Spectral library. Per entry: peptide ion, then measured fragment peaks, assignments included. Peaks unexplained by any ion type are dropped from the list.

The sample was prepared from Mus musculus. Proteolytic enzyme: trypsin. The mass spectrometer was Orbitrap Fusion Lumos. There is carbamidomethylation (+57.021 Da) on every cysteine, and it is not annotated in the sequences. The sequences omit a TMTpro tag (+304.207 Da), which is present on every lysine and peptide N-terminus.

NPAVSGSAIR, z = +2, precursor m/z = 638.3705
mass:112.0867 h:9 annotation:imm R-17,
mass:158.0921 h:19 annotation:y1-17,
mass:175.1186 h:98 annotation:y1,
mass:198.0870 h:8 annotation:int(GSA-18),
mass:216.0975 h:7 annotation:int(GSA),
mass:268.1644 h:22 annotation:int(PAV),
mass:271.1752 h:15 annotation:y2-17,
mass:288.2025 h:12 annotation:y2,
mass:303.1296 h:10 annotation:int(SGSA),
mass:305.2140 h:59 annotation:whole tag,
mass:342.2131 h:6 annotation:y3-17,
mass:355.1963 h:12 annotation:int(PAVS),
mass:359.2394 h:7 annotation:y3,
mass:391.2618 h:22 annotation:a1,
mass:419.2568 h:75 annotation:b1,
mass:446.2715 h:10 annotation:y4,
mass:499.2502 h:6 annotation:int(PAVSGS),
mass:503.2929 h:13 annotation:y5,
mass:516.3094 h:7 annotation:b2,
mass:559.3515 h:7 annotation:a3,
mass:573.2983 h:7 annotation:y6-17,
mass:587.3464 h:41 annotation:b3,
mass:590.3245 h:18 annotation:y6,
mass:686.4146 h:20 annotation:b4,
mass:689.3929 h:13 annotation:y7,
mass:760.4296 h:7 annotation:y8,
mass:830.4668 h:15 annotation:b6,
mass:839.4719 h:6 annotation:y9-18,
mass:840.4556 h:19 annotation:y9-17,
mass:857.4820 h:100 annotation:y9,
mass:917.4993 h:13 annotation:b7,
mass:988.5362 h:7 annotation:b8
Match probability: 99%

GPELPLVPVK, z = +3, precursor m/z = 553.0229
mass:169.1333 h:11 annotation:int(VP-28),
mass:183.1489 h:9 annotation:int(LP-28),
mass:197.1281 h:4 annotation:int(VP),
mass:211.1438 h:10 annotation:int(LP),
mass:305.2142 h:6 annotation:whole tag,
mass:310.2122 h:2 annotation:int(PLV),
mass:362.2356 h:9 annotation:b1,
mass:451.3195 h:50 annotation:y1,
mass:550.3878 h:19 annotation:y2,
mass:560.3362 h:4 annotation:a3,
mass:588.3307 h:50 annotation:b3,
mass:647.4405 h:74 annotation:y3,
mass:673.4202 h:13 annotation:a4,
mass:683.4041 h:2 annotation:b4-18,
mass:701.4145 h:100 annotation:b4,
mass:746.5083 h:3 annotation:y4,
mass:798.4673 h:8 annotation:b5,
mass:883.5557 h:6 annotation:a6,
mass:911.5504 h:19 annotation:b6,
mass:982.6230 h:1 annotation:a7,
mass:1010.6185 h:3 annotation:b7
Match probability: 99%

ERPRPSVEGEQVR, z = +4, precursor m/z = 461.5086
mass:112.0866 h:12 annotation:imm R-17,
mass:157.1080 h:6 annotation:y1-18,
mass:158.0920 h:40 annotation:y1-17,
mass:175.1185 h:100 annotation:y1,
mass:257.1602 h:9 annotation:y2-17,
mass:274.1867 h:13 annotation:y2,
mass:305.2137 h:29 annotation:whole tag,
mass:315.1293 h:11 annotation:int(GEQ),
mass:385.2185 h:17 annotation:y3-17,
mass:402.2451 h:23 annotation:y3,
mass:419.2388 h:11 annotation:b8^3,
mass:434.2558 h:18 annotation:b1,
mass:531.2871 h:8 annotation:y4,
mass:588.3087 h:64 annotation:y5,
mass:590.3572 h:11 annotation:b2,
mass:666.3523 h:7 annotation:int(PRPSVE),
mass:699.3403 h:18 annotation:y6-18,
mass:717.3506 h:39 annotation:y6,
mass:816.4185 h:10 annotation:y7,
mass:826.4837 h:25 annotation:b4-17,
mass:903.4498 h:7 annotation:y8,
mass:1000.5028 h:23 annotation:y9,
mass:1010.5677 h:65 annotation:b6-17,
mass:1109.6365 h:12 annotation:b7-17,
mass:1253.6559 h:32 annotation:y11,
mass:1295.7019 h:10 annotation:b9-17,
mass:1312.7267 h:23 annotation:b9,
mass:1392.7310 h:10 annotation:y12-17,
mass:1413.7740 h:14 annotation:a10,
mass:1441.7704 h:28 annotation:b10,
mass:1843.0050 h:21 annotation:precursor
Match probability: 99%

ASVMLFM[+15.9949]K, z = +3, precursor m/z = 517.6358
mass:120.0806 h:47 annotation:imm F,
mass:169.0969 h:2 annotation:int(SV-18),
mass:187.1074 h:14 annotation:int(SV),
mass:300.1373 h:4 annotation:int(SVM-18),
mass:305.2141 h:29 annotation:whole tag,
mass:318.1479 h:3 annotation:int(SVM),
mass:348.2564 h:4 annotation:a1,
mass:376.2516 h:15 annotation:b1,
mass:445.2725 h:6 annotation:b2-18,
mass:451.3196 h:100 annotation:y1,
mass:463.2833 h:35 annotation:b2,
mass:534.3567 h:65 annotation:a3,
mass:544.3425 h:17 annotation:b3-18,
mass:562.3516 h:91 annotation:b3,
mass:598.3548 h:24 annotation:y2,
mass:665.3977 h:9 annotation:a4,
mass:681.4249 h:31 annotation:y3-64,
mass:693.3916 h:90 annotation:b4,
mass:745.4229 h:13 annotation:y3,
mass:778.4807 h:4 annotation:a5,
mass:794.5089 h:3 annotation:y4-64,
mass:806.4755 h:22 annotation:b5
Match probability: 99%